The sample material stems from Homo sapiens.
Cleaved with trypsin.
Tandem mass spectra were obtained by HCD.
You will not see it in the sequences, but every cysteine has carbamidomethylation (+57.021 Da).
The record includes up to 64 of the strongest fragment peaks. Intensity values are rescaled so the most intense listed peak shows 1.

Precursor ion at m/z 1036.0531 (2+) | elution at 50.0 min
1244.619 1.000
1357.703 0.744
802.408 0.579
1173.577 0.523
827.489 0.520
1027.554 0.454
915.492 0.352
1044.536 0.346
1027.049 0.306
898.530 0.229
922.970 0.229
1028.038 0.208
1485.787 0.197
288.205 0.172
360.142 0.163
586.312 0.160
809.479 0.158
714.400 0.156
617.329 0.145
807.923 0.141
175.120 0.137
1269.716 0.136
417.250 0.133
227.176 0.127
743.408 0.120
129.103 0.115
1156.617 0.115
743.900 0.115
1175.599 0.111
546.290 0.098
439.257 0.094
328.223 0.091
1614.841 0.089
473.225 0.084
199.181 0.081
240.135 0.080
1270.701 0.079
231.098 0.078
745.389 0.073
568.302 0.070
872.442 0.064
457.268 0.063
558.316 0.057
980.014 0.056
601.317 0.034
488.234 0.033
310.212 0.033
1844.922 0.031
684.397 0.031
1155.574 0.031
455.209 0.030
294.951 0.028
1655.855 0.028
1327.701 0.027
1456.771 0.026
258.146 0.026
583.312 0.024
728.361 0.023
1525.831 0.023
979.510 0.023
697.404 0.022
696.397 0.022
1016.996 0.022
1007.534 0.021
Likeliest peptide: LLTEEKLAEELGQAEELR, probability 99%
Modifications: none
Chemical formula: C89H151N23O33
Monoisotopic mass: 2070.0845 Da
Mass error: +3.5 ppm
Source protein: NBPF family member NBPF3 (NBPF3, Q9H094)
Position in protein: 132-149
Taxon: Homo sapiens
Residues the ladder does not order: none
Labelled peaks:
1244.619 1.000 <y11>
1357.703 0.744 <y12>
802.408 0.579 <y7>
1173.577 0.523 <y10>
827.489 0.520 <b7>
1027.554 0.454 <prec-H2O²⁺ M+1>
915.492 0.352 <y8>
1044.536 0.346 <y9>
1027.049 0.306 <prec-H2O²⁺>
898.530 0.229 <b8>
922.970 0.229 <y16²⁺>
1028.038 0.208 <unassigned>
1485.787 0.197 <y13>
288.205 0.172 <y2>
360.142 0.163 <int(TEE)>
586.312 0.160 <b5>
809.479 0.158 <b7-H2O>
714.400 0.156 <b6>
617.329 0.145 <y5>
807.923 0.141 <y14²⁺>
175.120 0.137 <y1>
1269.716 0.136 <unassigned>
417.250 0.133 <y3>
227.176 0.127 <b2>
743.408 0.120 <y13²⁺>
129.103 0.115 <unassigned>
1156.617 0.115 <b10>
743.900 0.115 <unassigned>
1175.599 0.111 <unassigned>
546.290 0.098 <y4>
439.257 0.094 <b4-H2O>
328.223 0.091 <b3>
1614.841 0.089 <y14>
473.225 0.084 <int(LTEE)>
199.181 0.081 <a2>
240.135 0.080 <int(EK-H2O)>
1270.701 0.079 <unassigned>
231.098 0.078 <int(TE)>
745.389 0.073 <y6>
568.302 0.070 <b5-H2O>
872.442 0.064 <y15²⁺>
457.268 0.063 <b4>
558.316 0.057 <a5>
980.014 0.056 <unassigned>
601.317 0.034 <unassigned>
488.234 0.033 <int(TEEK)>
310.212 0.033 <b3-H2O>
1844.922 0.031 <y16>
684.397 0.031 <unassigned>
1155.574 0.031 <y10-H2O>
455.209 0.030 <unassigned>
294.951 0.028 <unassigned>
1655.855 0.028 <unassigned>
1327.701 0.027 <unassigned>
1456.771 0.026 <unassigned>
258.146 0.026 <int(EK)>
583.312 0.024 <unassigned>
728.361 0.023 <y6-NH3>
1525.831 0.023 <b14>
979.510 0.023 <y17²⁺>
697.404 0.022 <unassigned>
696.397 0.022 <b6-H2O>
1016.996 0.022 <unassigned>
1007.534 0.021 <unassigned>